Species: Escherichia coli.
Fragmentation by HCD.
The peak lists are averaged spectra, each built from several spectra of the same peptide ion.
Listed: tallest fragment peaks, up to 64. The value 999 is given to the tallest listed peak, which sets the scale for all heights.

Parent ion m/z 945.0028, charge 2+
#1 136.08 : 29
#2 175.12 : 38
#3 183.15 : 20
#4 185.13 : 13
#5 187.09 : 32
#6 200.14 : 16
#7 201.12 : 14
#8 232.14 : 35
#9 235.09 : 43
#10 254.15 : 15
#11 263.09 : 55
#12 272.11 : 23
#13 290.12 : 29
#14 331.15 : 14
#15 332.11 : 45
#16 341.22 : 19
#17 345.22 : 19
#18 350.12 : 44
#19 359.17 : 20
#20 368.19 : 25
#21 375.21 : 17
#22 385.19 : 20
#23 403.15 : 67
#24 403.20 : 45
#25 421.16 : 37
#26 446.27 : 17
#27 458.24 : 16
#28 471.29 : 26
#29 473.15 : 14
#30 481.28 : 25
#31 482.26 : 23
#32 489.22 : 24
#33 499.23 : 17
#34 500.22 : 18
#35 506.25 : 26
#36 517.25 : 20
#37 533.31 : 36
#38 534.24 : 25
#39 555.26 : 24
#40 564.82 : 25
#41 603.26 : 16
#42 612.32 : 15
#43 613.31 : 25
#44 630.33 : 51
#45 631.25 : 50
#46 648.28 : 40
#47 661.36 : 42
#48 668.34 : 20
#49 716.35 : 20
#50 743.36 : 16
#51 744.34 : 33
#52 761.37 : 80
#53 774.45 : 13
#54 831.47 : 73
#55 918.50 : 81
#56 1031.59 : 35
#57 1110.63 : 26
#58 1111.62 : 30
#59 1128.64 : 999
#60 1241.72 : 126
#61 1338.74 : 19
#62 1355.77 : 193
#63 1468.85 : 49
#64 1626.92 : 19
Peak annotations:
| m/z | ion |
|---|---|
| 175.12 | y1 |
| 185.13 | internal-AL |
| 201.12 | internal-LS |
| 232.14 | y2 |
| 235.09 | a2 |
| 263.09 | b2 |
| 272.11 | internal-MSA-H2O |
| 290.12 | internal-MSA |
| 332.11 | b3-H2O |
| 341.22 | internal-LNL |
| 345.22 | y3 |
| 350.12 | b3 |
| 403.15 | b4-H2O |
| 403.20 | internal-MSAL |
| 421.16 | b4 |
| 446.27 | y4 |
| 506.25 | a5 |
| 533.31 | y5 |
| 534.24 | b5 |
| 564.82 | y11 2+ |
| 631.25 | b6-NH3 |
| 648.28 | b6 |
| 661.36 | y6 |
| 743.36 | b7-H2O |
| 744.34 | b7-NH3 |
| 761.37 | b7 |
| 774.45 | y7 |
| 831.47 | y8 |
| 918.50 | y9 |
| 1031.59 | y10 |
| 1110.63 | y11-H2O |
| 1111.62 | y11-NH3 |
| 1128.64 | y11 |
| 1241.72 | y12 |
| 1355.77 | y13 |
| 1468.85 | y14 |
| 1626.92 | y16 |
Matches:
1) MMSALNLPLSGIQSTLGR | near certain, 99%
Modified residues: none
Molecular formula: C80H141N23O25S2
Cleavages seen: 16 of 17
Protein match: Hydrogenase-1 large chain (hyaB, P0ACD8)
Residues: 434-451
Species: Escherichia coli